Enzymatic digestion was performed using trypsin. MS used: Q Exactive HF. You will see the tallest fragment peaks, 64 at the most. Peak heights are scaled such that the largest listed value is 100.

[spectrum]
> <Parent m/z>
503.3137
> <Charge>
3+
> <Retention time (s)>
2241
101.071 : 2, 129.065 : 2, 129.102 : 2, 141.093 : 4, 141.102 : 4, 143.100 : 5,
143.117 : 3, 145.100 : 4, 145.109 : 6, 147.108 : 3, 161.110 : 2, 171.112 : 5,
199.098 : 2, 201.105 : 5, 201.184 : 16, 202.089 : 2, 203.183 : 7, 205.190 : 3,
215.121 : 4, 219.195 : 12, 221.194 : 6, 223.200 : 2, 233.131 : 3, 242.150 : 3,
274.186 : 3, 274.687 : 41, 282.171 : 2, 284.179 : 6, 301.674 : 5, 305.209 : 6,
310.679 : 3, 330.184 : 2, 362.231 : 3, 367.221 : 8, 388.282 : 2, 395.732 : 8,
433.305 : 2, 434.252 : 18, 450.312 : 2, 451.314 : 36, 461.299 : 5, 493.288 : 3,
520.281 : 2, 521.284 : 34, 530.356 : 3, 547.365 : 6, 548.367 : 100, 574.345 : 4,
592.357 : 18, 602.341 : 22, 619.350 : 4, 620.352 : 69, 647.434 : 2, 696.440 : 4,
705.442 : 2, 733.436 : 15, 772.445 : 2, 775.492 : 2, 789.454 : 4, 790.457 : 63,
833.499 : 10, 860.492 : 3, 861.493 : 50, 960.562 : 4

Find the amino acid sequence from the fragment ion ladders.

Precursor: m/z 503.3137; charge: 3+; neutral mass: 1506.919 Da.

y fragments, read from the C-terminus, starting with one water and one proton (19.018):
y1 451.314: +432.296 = K(+304.21)
y2 548.367: +97.053 = P
y3 647.434: +99.067 = V
y 775.492: +128.058 = a mass that would fit Q, or A + G
Mass difference, last y ion to MH+: 732.43 = a stretch of undetermined residues

b-ion series, N-terminus onward, starting at 1.007 (a proton):
b1 434.252: +433.245 = E with the terminal +304.21
b2 521.284: +87.032 = S
b3 620.352: +99.068 = V
b4 733.436: +113.084 = L/I
b5 790.457: +57.021 = G
b6 861.493: +71.036 = A
b7 960.562: +99.069 = V
Going from the last b ion to the whole peptide (MH+ minus water): 529.35 = a mass that would fit K(+304.21) + P

Peptide matched to the spectrum: (itraq8)-ESVIGAVPK(itraq8), computed mass 1506.923 Da. Note that the steps do not separate L from I.

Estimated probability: 99%
Fragment annotation: int(GA-CO) = 101.07; int(GA) = 129.07; int(IG-CO) = 143.12; int(IG) = 171.11; int(IGA) = 242.15; y2 2+ = 274.69; intact tag = 305.21; y1-H2O = 433.31; b1 = 434.25; y1 = 451.31; a2 = 493.29; b2 = 521.28; y2-H2O = 530.36; y2 = 548.37; a3 = 592.36; b3-H2O = 602.34; b3 = 620.35; y3 = 647.43; a4 = 705.44; b4 = 733.44; b5-H2O = 772.45; y5 = 775.49; b5 = 790.46; a6 = 833.50; b6 = 861.49; b7 = 960.56